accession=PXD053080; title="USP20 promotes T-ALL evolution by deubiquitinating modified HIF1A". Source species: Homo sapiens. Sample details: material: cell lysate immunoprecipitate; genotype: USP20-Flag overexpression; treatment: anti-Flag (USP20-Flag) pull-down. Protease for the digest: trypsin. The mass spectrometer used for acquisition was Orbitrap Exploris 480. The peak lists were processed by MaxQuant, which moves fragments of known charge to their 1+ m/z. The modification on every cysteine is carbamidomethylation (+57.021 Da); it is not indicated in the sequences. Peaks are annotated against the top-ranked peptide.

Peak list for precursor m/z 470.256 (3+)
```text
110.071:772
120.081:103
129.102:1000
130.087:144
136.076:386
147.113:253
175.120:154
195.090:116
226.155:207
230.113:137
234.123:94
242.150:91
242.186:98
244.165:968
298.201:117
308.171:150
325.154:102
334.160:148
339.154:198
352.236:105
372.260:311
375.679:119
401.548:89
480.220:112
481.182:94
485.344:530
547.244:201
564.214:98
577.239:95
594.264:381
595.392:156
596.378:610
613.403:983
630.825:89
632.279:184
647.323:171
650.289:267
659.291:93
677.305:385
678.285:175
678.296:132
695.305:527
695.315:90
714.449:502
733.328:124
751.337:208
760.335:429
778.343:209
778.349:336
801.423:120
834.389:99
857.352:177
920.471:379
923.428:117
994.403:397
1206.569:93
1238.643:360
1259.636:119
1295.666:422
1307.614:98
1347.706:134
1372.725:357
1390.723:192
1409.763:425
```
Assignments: [(147.113, "y1 +K"), (244.165, "y2 +P"), (372.260, "y3 +K"), (485.344, "y4 +L"), (613.403, "y5 +Q"), (714.449, "y6 +T"), (1238.643, "y11"), (1295.666, "y12 +G"), (308.171, "b3 +LGH"), (480.220, "b5 +GD"), (594.264, "b6 +N"), (695.315, "b7 +T"), (129.102, "y1-H2O"), (130.087, "y1-NH3"), (226.155, "y2-H2O"), (596.378, "y5-NH3"), (577.239, "b6-NH3"), (677.305, "b7-H2O"), (678.285, "b7-NH3"), (339.154, "b7-H2O²⁺"), (778.349, "b8-H2O"), (230.113, "internal-TQ"), (242.150, "internal-QL"), (242.186, "internal-LK"), (110.071, "Imm-H")]
Matches:
1) LGHGDNTTQLKPK, 99%
PTMs: none
Molecular formula: C60H101N19O20
Calculated mass: 1407.7470 Da
From protein: E3 ubiquitin-protein ligase HERC2 (HERC2, O95714)
Position in protein: 3131-3143
Taxon: Homo sapiens